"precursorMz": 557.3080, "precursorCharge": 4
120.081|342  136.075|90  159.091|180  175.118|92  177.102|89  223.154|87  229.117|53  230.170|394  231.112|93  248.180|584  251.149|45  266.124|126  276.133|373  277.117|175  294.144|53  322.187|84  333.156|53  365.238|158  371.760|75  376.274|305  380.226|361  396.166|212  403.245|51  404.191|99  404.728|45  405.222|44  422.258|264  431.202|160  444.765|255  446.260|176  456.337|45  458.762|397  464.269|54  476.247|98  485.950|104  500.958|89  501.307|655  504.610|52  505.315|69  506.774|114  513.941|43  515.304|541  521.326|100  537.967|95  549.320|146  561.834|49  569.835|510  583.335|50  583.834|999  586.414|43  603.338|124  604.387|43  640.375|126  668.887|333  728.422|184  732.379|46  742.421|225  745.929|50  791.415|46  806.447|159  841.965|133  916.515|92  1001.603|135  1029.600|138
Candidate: (tmt)-FSRPAQLHIGFQALHQF
How sure: confident, 99%
PTMs: a TMT 6/10/11-plex tag on the N-terminus
Calculated mass: 2225.2061 Da
Precursor error: -1.4 ppm
Intensity explained: 49%
Backbone bonds with an ion: 11 of 16
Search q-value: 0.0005
Protein match: Ubiquitin-like modifier-activating enzyme 1 (UBA1, P22314)
Position in protein: 323-339
Organism: Homo sapiens
Termini: one end was not made by the enzyme
Residues whose order the peaks leave open: F1-S2, R3-Q6, Q16-F17
Peak annotations:
Imm-F 120.081
cleaved tag 230.170
y2-H2O 276.133
y2-NH3 277.117
y2 294.144
int ALH 322.187
int GFQ 333.156
int GFQA 404.191
y3 431.202
b10³⁺ 446.260
b6²⁺ 458.762
b2 464.269
b7²⁺ 515.304
b12³⁺ 537.967
b8²⁺ 583.834
b3-NH3 603.338
b9²⁺ 640.375
b10²⁺ 668.887
b11²⁺ 742.421
b12²⁺ 806.447
b13²⁺ 841.965
b6 916.515
a7 1001.603
b7 1029.600

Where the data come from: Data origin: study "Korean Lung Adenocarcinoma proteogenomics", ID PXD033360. Sample: Homo sapiens. Recorded for this sample: material: lung tissue; clinical group: never-smoker lung adenocarcinoma without EGFR or ALK alteration; extract: tryptic peptides, high-pH reversed-phase fraction, global proteome; fraction: 21. Digestion: trypsin. The instrument in this experiment was Q Exactive; ions were fragmented by HCD.